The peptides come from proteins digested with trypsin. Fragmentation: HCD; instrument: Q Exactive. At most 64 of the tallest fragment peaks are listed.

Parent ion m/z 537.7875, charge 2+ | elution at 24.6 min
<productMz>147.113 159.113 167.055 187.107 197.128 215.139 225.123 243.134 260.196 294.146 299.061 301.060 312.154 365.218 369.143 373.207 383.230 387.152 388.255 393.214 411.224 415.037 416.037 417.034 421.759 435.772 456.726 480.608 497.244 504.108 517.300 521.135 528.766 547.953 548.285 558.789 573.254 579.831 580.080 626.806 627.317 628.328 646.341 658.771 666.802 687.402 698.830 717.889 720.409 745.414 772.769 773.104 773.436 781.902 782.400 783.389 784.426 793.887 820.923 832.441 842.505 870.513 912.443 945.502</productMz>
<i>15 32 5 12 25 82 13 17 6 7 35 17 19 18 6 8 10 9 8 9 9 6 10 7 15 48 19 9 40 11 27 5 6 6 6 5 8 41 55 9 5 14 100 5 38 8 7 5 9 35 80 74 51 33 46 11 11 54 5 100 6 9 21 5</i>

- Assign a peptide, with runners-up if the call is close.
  {"ELSVEEQIK": "99%"}

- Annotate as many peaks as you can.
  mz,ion
147.11,y1
215.14,a2
225.12,b2-H2O
243.13,b2
260.20,y2
312.15,b3-H2O
369.14,int EEQ-H2O
373.21,y6^2+
387.15,int EEQ
388.26,y3
411.22,b4-H2O
517.30,y4
628.33,y5-H2O
646.34,y5
745.41,y6
832.44,y7